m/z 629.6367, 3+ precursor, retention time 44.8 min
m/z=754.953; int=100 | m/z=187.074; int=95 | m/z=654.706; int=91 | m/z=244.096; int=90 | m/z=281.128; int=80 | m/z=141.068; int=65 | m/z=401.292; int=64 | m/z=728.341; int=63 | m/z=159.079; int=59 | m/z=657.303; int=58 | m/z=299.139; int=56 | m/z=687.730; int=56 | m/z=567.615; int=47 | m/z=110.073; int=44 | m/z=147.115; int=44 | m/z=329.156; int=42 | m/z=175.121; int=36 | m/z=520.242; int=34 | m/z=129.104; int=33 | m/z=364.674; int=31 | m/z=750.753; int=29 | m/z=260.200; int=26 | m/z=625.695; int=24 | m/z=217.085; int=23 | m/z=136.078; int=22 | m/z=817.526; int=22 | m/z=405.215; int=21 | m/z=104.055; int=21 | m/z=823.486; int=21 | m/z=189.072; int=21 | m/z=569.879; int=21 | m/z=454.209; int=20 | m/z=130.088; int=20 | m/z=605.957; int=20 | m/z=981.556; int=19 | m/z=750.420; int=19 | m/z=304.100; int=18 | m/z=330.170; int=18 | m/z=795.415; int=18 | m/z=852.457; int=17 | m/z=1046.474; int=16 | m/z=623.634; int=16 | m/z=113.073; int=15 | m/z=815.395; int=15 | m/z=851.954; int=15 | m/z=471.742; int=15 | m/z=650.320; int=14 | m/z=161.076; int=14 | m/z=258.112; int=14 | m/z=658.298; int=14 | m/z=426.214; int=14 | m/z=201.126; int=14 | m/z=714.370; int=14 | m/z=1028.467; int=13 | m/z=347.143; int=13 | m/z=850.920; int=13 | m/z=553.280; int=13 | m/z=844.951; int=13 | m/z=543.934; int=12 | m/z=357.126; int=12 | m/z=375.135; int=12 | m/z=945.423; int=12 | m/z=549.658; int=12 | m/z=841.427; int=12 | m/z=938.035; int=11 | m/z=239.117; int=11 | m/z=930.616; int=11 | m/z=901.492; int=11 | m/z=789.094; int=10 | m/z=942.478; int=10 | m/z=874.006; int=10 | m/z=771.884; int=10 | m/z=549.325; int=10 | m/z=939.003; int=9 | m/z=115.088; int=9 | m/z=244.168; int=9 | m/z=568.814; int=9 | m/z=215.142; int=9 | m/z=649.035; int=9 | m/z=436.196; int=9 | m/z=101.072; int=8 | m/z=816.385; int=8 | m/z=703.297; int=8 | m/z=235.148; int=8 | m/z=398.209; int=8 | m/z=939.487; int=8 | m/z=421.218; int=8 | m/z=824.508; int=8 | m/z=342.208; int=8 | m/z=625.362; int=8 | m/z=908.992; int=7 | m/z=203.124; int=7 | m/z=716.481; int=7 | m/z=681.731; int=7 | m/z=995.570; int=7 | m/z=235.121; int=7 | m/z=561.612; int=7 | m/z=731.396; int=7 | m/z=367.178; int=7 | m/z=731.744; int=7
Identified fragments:
110.073 H immonium
159.079 a(2)
175.121 y(1)
187.074 b(2)
258.112 b(3)
329.156 y(5)++
364.674 y(6)++
405.215 y(3)
421.218 y(7)++
471.742 y(8)++
520.242 y(4)
543.934 y(14)+++
567.615 y(15)+++
605.957 y(16)+++
623.634 prec-H2O+++
650.320 y(11)++
657.303 y(5)
703.297 b(7)
714.370 y(12)++
728.341 y(6)
771.884 y(13)++
815.395 y(14)++
816.385 b(8)
841.427 y(7)
850.920 y(15)++
942.478 y(8)
945.423 b(9)
1028.467 b(10)-H2O
1046.474 b(10)
Candidate: ADASDKDLETIAHDTER
Reliability: 0.99
Modifications: none
Theoretical neutral mass: 1885.8654 Da
Error: +12.1 ppm
Intensity explained: 34%
Bonds covered: 15 of 16
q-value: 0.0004
Peptide ends: one end was not made by the enzyme
Order taken from the database: T15-E16

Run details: The sample: material: bacterial cells; medium: meat simulation medium; time: exponential growth phase. Protease used: trypsin. These are HCD spectra acquired on Q Exactive HF-X.